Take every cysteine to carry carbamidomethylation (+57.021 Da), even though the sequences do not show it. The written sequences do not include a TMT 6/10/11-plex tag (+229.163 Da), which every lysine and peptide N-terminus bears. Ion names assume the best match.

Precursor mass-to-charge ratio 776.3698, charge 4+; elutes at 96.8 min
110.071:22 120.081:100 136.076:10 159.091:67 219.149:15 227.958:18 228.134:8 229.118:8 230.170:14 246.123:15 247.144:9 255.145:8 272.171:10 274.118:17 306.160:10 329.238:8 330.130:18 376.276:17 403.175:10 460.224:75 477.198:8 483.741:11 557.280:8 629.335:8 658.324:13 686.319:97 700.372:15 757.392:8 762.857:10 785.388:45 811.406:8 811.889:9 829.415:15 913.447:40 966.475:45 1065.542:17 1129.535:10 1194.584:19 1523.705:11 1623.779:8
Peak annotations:
ion	m/z
y2 +PR	272.171
y5 +QTQ	629.335
y6 +A	700.372
y7 +T(+27.99)	829.415
y8 +H	966.475
y8^2	483.741
y9 +V	1065.542
y10 +E	1194.584
y13 +DDV	1523.705
y14^2 +V	811.889
b2 +DD	460.224
b3 +P	557.280
b4 +E	686.319
b5 +V	785.388
b6 +Q	913.447
y2-17	255.145
y7-18	811.406
b8-18	1129.535
a4	658.324
a5	757.392
int. FV-28	219.149
int. VQ	228.134
int. EV	229.118
int. SW-28	246.123
int. FV	247.144
int. SW	274.118
int. VDD	330.130
int. FVDD	477.198
immonium H	110.071
immonium F	120.081
immonium W	159.091
whole tag	230.170
First choice: DDPEVQFSWFVDDVEVHT(+27.99)AQTQPR - highly likely, 90%
Monoisotopic mass: 3101.4569 Da
Intensity explained: 89%
Measured neutral mass: 3101.450 Da

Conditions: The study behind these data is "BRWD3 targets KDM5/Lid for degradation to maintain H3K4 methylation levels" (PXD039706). Sampled organism(s): Drosophila melanogaster. The digesting enzyme was trypsin. Run on Orbitrap Fusion, fragmented with HCD.